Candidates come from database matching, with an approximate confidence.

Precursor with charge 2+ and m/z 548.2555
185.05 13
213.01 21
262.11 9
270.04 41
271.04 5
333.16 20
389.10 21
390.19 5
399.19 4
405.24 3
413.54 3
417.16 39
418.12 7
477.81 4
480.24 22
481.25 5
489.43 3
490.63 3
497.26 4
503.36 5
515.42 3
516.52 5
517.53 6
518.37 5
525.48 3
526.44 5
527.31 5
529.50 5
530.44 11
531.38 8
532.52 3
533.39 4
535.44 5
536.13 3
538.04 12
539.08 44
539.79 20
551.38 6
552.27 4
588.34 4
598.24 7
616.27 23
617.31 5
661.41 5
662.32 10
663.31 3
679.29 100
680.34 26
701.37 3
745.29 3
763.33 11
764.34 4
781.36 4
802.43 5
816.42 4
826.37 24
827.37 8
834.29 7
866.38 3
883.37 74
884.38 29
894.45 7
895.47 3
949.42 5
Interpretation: (+26.02)-DAGFQAFADK [90%]
Bonds covered: 8 of 9; Measured neutral mass: 1094.496 Da; Order not shown by the fragments: D1-A2
Peak annotations: [(185.05, "a2"), (213.01, "b2"), (262.11, "y2"), (270.04, "b3"), (333.16, "y3"), (389.10, "a4"), (399.19, "b4-H2O"), (417.16, "b4"), (418.12, "b4 isotope"), (480.24, "y4"), (481.25, "y4 isotope"), (539.08, "prec-H2O(2+)"), (551.38, "y5"), (598.24, "b6-H2O"), (616.27, "b6"), (617.31, "b6 isotope"), (662.32, "y6-NH3"), (663.31, "y6-NH3 isotope"), (679.29, "y6"), (680.34, "y6 isotope"), (745.29, "b7-H2O"), (763.33, "b7"), (764.34, "b7 isotope"), (816.42, "b8-H2O"), (826.37, "y7"), (827.37, "y7 isotope"), (834.29, "b8"), (866.38, "y8-NH3"), (883.37, "y8"), (884.38, "y8 isotope"), (949.42, "b9")]

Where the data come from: Peptides were produced with trypsin as the protease. Instrument used: LTQ Orbitrap Velos. Fragments were measured at unit resolution, so match them within 0.5 m/z.